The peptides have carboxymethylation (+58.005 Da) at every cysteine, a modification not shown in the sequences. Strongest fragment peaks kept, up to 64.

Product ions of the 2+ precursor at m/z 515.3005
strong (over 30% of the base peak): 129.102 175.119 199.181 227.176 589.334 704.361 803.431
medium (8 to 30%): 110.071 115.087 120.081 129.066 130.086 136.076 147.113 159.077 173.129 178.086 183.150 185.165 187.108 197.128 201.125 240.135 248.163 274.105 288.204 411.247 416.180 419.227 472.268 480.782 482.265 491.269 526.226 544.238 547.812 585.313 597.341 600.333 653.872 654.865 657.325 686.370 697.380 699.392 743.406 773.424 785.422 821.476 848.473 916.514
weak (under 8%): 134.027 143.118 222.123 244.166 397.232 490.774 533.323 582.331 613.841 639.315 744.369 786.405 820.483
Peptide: LLVDGLGNTK
Certainty: near certain, 99%
Alternatives: none
Calculated monoisotopic mass: 1028.5866 Da; Error: -0.2 ppm; Explained intensity: 45%; Bonds covered: 7 of 9; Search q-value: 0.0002; Protein's organism: Homo sapiens; Precursor neutral mass: 1028.586 Da; Stretches of unproven order: G5-L6, G7-N8
Explained peaks:
147.11: y1 +K
248.16: y2 +T
419.23: y4 +GN
589.33: y6 +GL
704.36: y7 +D
803.43: y8 +V
916.51: y9 +L
227.18: b2 +LL
129.10: y1-H2O
130.09: y1-NH3
785.42: y8-H2O
786.41: y8-NH3
199.18: a2

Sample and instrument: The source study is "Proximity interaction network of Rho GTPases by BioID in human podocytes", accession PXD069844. Origin (species): Homo sapiens. Sample conditions: material: immortalized podocytes, streptavidin pulldown; treatment: BioID bait Cdc42; genotype: wild type. Protease used: trypsin. The instrument was Orbitrap Fusion.